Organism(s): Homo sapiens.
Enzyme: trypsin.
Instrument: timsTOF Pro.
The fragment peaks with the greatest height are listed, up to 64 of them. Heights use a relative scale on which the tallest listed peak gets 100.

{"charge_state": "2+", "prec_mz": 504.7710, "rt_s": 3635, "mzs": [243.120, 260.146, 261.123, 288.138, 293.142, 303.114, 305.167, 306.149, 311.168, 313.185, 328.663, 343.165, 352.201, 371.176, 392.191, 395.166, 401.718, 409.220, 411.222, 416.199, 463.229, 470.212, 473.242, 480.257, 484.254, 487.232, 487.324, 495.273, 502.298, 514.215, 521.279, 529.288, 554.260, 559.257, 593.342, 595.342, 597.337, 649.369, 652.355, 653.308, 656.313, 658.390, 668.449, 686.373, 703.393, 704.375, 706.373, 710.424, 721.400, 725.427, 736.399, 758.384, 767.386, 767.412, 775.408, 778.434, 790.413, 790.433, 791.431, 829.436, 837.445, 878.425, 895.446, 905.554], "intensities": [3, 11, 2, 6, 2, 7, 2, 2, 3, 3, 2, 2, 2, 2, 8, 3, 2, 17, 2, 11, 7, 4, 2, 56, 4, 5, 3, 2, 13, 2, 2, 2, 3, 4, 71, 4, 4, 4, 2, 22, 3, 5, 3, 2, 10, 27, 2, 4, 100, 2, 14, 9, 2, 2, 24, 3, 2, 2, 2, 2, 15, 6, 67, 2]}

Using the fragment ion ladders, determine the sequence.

The 2+ precursor ion, m/z 504.7710, has neutral mass 1007.527 Da.

Beginning at water plus a proton (19.018), read the y ions from the C-terminus:
y? 409.220: +390.202 = residues not identified by this step
y? 480.257: +71.037 = A
y? 593.342: +113.085 = L/I
y? 721.400: +128.058 = Q
y? 895.446: +174.046 = C(+71.04)
Gap from the last y ion to MH+: 113.09 = L/I

From the N-terminus, the b series, with one proton (1.007) as its origin:
b2 288.138: +287.131 = a gap (could be C(+71.04) + L/I, or M + R, or T + W, in either order)
b3 416.199: +128.061 = Q

That gives LC(pam)QLA<390.202>; these steps do not settle the rest. Mass does not tell L from I, so L stands for either.

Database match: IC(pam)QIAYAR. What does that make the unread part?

YAR accounts for the 390.202 gap (calc. 390.202).
Total: 1007.522 Da calculated, 1007.527 Da from the precursor.

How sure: almost certain, 99%
Peak labels: 721.400 y6; 593.342 y5; 895.446 y7; 480.257 y4; 704.375 y6-NH3; 409.220 y3; 416.199 b3; 260.146 a2; 392.191 y3-NH3; 303.114 int. C(pam)Q; 463.229 y4-NH3; 878.425 y7-NH3; 288.138 b2; 487.232 int. C(pam)QIA